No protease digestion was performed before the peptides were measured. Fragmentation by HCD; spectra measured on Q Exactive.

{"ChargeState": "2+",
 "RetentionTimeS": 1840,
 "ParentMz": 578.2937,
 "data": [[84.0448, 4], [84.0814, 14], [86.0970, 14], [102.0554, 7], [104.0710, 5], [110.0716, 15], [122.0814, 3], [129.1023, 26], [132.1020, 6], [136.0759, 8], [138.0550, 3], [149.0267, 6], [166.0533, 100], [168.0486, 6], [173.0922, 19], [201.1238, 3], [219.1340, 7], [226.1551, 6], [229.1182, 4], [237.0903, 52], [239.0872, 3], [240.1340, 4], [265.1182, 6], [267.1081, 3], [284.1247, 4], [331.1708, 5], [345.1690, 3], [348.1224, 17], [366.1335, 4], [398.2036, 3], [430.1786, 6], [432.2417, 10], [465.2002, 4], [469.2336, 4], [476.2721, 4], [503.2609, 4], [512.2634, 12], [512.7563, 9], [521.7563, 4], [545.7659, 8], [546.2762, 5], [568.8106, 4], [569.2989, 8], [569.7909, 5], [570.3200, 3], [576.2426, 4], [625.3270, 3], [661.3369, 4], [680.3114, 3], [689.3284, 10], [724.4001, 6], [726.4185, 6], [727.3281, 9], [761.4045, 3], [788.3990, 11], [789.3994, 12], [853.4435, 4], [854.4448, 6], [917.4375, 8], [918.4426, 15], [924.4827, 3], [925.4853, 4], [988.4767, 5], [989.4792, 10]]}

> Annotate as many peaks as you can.
y1: 132.1020
y2: 219.1340
y4: 476.2721
y6: 726.4185
y7++: 432.2417
b3: 430.1786
b4++: 284.1247
b5: 680.3114
b7++: 469.2336
y2-H2O: 201.1238
a2: 265.1182
precursor-H2O++: 569.2989
precursor-NH3++: 569.7909
imm. E-H2O: 84.0448
imm. K-NH3: 84.0814
imm. L/I: 86.0970
imm. E: 102.0554
imm. H: 110.0716
imm. Y: 136.0759

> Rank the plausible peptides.
YEHHLKESL (prob. 99%)

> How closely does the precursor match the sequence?
The calculated m/z is 578.2933, so the error is +0.7 ppm.

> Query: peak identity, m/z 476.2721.
The ion at m/z 476.2721 is y4, corresponding to the last 4 residues (KESL), charge 1+.

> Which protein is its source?
TATA box-binding protein-associated factor RNA polymerase I subunit D (TAF1D, Q9H5J8), residues 169 to 177.

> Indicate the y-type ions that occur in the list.
y1, y2, y4, y6 and y7.